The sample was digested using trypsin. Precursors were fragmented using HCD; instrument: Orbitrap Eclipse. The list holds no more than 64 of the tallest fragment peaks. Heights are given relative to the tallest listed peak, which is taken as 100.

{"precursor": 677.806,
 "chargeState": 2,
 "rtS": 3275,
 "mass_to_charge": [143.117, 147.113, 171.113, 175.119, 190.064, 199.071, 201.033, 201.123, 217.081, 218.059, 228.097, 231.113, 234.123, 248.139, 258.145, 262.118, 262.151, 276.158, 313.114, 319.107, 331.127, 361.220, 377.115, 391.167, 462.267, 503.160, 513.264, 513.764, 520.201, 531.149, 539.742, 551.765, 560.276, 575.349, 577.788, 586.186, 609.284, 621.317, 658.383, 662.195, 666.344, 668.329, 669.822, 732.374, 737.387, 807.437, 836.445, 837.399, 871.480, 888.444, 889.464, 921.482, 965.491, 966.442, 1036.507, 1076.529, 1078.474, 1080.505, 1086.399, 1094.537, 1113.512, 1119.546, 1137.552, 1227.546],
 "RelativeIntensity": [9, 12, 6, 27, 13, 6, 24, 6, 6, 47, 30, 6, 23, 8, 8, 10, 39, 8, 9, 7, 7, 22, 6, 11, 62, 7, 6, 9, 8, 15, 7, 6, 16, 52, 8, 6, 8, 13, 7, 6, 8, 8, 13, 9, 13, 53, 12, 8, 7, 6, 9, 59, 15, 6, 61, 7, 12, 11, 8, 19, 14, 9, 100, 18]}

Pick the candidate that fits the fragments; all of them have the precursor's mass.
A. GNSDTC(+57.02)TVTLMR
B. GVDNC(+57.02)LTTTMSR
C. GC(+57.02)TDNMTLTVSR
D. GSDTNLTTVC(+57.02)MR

Answer: C
b and y ions matched to peaks: 1 for A, 2 for B, 11 for C and 1 for D.

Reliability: 0.99
Peak labels: y1 175.119, y2 262.151, y3 361.220, y4 462.267, y5 575.349, y7 807.437, y8 921.482, y9 1036.507, y10 1137.552, b2 218.059, b3 319.107, y6-H2O 658.383, y10-H2O 1119.546, y10-H2O++ 560.276, b5-NH3 531.149, b6-NH3 662.195, a2 190.064, internal TD-H2O 199.071, internal TV 201.123, internal TD 217.081, internal TDN-H2O 313.114, internal TDN 331.127, internal C(+57.02)TD 377.115
Another precursor seems to contribute: NFEEVAFDEKK, 2+, precursor 678.32. Ions: y1 147.113, b2 262.118, b4 520.201, y5 666.344, y6 737.387, y7 836.445, y8 965.491, y9 1094.537